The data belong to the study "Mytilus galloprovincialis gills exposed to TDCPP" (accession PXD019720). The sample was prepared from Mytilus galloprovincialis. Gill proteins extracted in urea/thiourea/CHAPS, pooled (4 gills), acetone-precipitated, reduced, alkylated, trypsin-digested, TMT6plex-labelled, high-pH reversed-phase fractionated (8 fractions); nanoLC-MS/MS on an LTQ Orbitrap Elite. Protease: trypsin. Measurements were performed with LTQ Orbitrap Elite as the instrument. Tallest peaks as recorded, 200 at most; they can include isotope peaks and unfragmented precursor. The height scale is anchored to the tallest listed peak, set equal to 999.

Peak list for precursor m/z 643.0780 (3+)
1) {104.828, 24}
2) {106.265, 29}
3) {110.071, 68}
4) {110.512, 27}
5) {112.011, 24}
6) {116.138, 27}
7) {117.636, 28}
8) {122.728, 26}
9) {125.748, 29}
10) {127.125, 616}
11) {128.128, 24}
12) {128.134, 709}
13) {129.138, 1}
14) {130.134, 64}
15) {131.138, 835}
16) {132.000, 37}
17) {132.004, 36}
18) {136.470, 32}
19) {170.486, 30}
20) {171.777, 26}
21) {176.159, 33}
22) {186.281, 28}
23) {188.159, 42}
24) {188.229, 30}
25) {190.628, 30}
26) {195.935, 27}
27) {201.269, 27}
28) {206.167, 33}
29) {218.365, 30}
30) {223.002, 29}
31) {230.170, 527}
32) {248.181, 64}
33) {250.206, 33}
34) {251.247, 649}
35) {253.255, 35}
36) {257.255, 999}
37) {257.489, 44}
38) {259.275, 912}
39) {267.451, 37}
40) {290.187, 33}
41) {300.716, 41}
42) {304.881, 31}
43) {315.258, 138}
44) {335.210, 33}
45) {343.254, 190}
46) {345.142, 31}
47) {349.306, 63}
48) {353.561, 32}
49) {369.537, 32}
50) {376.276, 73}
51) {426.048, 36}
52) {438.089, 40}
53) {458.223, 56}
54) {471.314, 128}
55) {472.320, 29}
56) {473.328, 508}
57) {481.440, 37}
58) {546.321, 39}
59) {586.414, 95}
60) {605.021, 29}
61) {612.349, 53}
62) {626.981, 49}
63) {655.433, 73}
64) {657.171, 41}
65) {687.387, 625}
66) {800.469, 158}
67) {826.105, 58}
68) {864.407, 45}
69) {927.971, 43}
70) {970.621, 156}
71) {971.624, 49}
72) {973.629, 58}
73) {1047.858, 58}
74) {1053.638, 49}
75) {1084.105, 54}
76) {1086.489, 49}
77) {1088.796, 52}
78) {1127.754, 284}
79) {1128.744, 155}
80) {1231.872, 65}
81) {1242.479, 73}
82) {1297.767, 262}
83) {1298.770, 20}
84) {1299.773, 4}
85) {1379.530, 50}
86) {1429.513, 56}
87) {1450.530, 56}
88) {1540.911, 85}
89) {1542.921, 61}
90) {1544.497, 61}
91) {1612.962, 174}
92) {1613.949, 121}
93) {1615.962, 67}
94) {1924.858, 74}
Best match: (+229.16)-LQTDIPSK(+229.16)LPK(+229.16)
Certainty: 99%
PTMs: a TMT 6/10/11-plex tag on the N-terminus, a TMT 6/10/11-plex tag on K8 and a TMT 6/10/11-plex tag on K11; Monoisotopic mass: 1926.2122 Da; Precursor mass error: -0.0 ppm; Bonds covered: 7 of 10; Order not shown by the fragments: T3-D4, P6-K8
Annotation:
y1	376.276
y2	473.328
y3	586.414
y6	1127.754
b1	343.254
b2	471.314
b4	687.387
b5	800.469
a1	315.258
internal QTD	345.142
internal QTDI	458.223
internal IPSK(+229.16)	655.433
intact tag	230.170
reporter	127.125
reporter	128.128
reporter	128.134
reporter	129.138
reporter	130.134
reporter	131.138
b2 M+1	472.320